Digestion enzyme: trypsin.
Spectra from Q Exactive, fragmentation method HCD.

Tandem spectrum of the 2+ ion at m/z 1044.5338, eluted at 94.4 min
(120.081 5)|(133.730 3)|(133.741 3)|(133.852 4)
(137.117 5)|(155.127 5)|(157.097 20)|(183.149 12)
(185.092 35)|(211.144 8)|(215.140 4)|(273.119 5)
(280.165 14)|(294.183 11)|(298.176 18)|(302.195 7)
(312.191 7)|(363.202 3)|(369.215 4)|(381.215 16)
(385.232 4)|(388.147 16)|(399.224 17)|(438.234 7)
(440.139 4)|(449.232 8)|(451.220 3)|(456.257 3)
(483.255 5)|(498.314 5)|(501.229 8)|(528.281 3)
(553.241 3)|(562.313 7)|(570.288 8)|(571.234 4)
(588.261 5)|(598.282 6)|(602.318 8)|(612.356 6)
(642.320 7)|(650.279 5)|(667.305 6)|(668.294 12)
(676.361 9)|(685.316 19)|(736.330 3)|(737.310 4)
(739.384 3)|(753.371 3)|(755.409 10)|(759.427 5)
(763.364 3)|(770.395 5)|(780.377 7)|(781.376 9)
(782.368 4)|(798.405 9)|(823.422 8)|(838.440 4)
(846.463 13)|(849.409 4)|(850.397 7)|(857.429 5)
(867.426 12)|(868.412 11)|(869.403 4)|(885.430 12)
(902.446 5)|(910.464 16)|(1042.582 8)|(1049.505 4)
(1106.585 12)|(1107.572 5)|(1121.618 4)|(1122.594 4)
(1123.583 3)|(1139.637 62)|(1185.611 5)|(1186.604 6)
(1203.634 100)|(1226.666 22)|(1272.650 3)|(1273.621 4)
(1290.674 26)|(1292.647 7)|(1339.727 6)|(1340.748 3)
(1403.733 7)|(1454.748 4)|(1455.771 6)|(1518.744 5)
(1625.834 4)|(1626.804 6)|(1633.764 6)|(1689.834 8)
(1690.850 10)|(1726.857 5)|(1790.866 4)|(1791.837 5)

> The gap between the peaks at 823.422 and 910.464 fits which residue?
Delta = 87.042; match: serine (S) (residue mass 87.032).

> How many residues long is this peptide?
19 residues.

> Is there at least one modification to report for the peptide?
Yes, the peptide carries oxidation on M17 and a heavy SILAC label on K19.

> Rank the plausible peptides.
SPITGNDLSPPVSFNLM(ox)FK(+8)
Match confidence: secure, 99%
Competing matches: n/a

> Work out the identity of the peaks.
y10 at 1203.634 | y10-CH4SO at 1139.637 | b2 at 185.092 | y11 at 1290.674 | y11-CH4SO at 1226.666 | a2 at 157.097 | b7 at 685.316 | b3 at 298.176 | b4 at 399.224 | b4-H2O at 381.215 | y7 at 910.464 | internal TGND at 388.147 | b3-H2O at 280.165 | y7-CH4SO at 846.463 | b9 at 885.430 | b9-H2O at 867.426 | b7-NH3 at 668.294 | internal PI-CO at 183.149 | y9 at 1106.585 | internal PPV at 294.183 | b9-NH3 at 868.412 | y15 13C at 1690.850 | y5 at 676.361 | b8 at 798.405 | b8-NH3 at 781.376 | y10²⁺ at 602.318 | y6 at 823.422 | y3 at 449.232 | b6 at 570.288 | internal PI at 211.144 | y9-CH4SO at 1042.582 | y15 at 1689.834 | y4 at 562.313 | b5-H2O at 438.234 | y2 at 302.195 | internal PIT at 312.191 | b8-H2O at 780.377 | y12 at 1403.733 | internal PITGND at 598.282 | y10-NH3 at 1186.604 | y5-CH4SO at 612.356 | b7-H2O at 667.305 | y10-H2O at 1185.611 | y4-CH4SO at 498.314 | immonium F at 120.081 | internal PITGN at 483.255 | y1 at 155.127 | y1-H2O at 137.117 | y6-CH4SO at 759.427 | internal TGN at 273.119 | y15-CH4SO at 1625.834 | y3-CH4SO at 385.232 | internal IT at 215.140 | y16 at 1790.866 | y11-NH3 at 1273.621 | internal PITG at 369.215 | internal PPVSF at 528.281 | y11-H2O at 1272.650

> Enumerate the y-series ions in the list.
y1, y2, y3, y4, y5, y6, y7, y9, y10, y11, y12, y15 and y16.

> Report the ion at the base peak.
Ion: y10. m/z: 1203.634. Corresponds to the last 10 residues (PPVSFNLMFK), charge 1+.

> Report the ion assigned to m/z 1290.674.
Ion: y11. m/z: 1290.674. Corresponds to the last 11 residues (SPPVSFNLMFK), charge 1+.

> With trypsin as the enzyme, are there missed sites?
The peptide contains none.